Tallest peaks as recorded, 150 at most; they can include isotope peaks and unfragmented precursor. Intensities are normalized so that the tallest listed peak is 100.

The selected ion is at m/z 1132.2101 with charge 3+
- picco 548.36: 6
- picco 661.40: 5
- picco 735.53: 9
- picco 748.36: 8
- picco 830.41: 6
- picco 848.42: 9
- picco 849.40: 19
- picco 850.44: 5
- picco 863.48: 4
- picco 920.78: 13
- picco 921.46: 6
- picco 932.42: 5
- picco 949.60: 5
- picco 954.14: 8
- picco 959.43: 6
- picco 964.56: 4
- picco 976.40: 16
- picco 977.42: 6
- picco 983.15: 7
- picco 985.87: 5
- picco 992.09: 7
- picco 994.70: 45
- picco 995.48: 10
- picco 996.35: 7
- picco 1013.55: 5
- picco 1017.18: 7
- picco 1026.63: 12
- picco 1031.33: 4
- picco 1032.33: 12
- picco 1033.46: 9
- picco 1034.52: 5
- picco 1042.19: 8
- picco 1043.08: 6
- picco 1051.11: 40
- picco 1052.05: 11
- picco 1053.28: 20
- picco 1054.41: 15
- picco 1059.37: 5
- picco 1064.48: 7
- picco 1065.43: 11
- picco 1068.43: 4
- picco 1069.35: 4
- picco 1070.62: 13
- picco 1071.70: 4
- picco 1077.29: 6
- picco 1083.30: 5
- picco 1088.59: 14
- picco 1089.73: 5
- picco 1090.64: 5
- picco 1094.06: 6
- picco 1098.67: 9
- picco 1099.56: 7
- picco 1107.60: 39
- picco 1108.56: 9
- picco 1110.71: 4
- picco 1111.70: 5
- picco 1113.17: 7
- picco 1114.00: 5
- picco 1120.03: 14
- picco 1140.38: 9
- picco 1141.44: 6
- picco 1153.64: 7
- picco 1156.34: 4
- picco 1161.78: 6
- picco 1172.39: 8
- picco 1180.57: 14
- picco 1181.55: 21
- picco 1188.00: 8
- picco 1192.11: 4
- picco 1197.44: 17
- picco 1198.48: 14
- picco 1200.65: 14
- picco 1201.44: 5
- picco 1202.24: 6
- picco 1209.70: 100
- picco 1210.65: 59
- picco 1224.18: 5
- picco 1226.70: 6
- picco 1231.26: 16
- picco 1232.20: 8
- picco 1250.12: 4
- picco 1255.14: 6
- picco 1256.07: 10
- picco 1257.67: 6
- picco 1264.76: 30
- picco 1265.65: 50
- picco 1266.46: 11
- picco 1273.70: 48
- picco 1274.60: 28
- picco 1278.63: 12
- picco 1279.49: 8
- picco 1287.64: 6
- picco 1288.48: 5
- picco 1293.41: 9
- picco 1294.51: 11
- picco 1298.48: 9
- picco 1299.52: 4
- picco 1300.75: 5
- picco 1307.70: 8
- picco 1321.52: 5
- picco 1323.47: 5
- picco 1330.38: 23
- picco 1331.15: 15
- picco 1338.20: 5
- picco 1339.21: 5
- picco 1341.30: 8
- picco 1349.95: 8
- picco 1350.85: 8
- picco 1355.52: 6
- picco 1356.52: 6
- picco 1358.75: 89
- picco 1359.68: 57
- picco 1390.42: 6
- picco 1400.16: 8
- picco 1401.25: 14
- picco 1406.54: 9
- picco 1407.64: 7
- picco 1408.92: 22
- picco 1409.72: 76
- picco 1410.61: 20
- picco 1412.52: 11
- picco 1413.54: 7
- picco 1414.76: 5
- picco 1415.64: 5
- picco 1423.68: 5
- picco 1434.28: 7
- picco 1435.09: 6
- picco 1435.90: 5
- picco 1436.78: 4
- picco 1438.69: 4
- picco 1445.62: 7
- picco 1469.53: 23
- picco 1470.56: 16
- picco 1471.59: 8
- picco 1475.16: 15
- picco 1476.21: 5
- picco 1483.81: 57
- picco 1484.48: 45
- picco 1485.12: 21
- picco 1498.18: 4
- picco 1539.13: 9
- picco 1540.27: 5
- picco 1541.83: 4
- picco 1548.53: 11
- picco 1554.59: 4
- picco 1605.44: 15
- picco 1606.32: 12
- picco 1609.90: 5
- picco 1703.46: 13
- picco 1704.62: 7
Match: LADQC[Methylthio]TGLQGFLIFHSFGGGTGSGFTSLLMER as its M+1 isotope (confidence 0.85)
Chemical formula: C150H229N39O45S3
Explained intensity: 39%
Cleavages seen: 20 of 31
Precursor neutral mass: 3393.608 Da (M+1 peak)
Ion assignments:
748.36 → y(6)
849.40 → y(7)
1053.28 → y(9)
1140.38 → y(10)
1197.44 → y(11)
1298.48 → y(12)
1355.52 → y(13)
1412.52 → y(14)
1469.53 → y(15)
920.78 → y(18)²⁺
994.70 → y(19)²⁺
1051.11 → y(20)²⁺
1107.60 → y(21)²⁺
1209.70 → y(23)²⁺
1273.70 → y(24)²⁺
1330.38 → y(25)²⁺
1358.75 → y(26)²⁺
1483.81 → y(28)²⁺
1032.33 → y(29)³⁺
1605.44 → y(30)²⁺
1070.62 → y(30)³⁺
848.42 → b(8)
976.40 → b(9)
1293.41 → b(12)
1406.54 → b(13)
850.44 → y(7) isotope
977.42 → b(9) isotope
1054.41 → y(9) isotope
1141.44 → y(10) isotope
1198.48 → y(11) isotope
1299.52 → y(12) isotope
1356.52 → y(13) isotope
1407.64 → b(13) isotope
1413.54 → y(14) isotope
1470.56 → y(15) isotope

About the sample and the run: Organism of origin: Bemisia tabaci. Experimental condition: material: whole adult insects; medium: cotton seedlings. Digestion was done with trypsin. Instrument for these spectra: LTQ Orbitrap Velos. Low-resolution MS/MS; allow 0.5 m/z on fragment masses.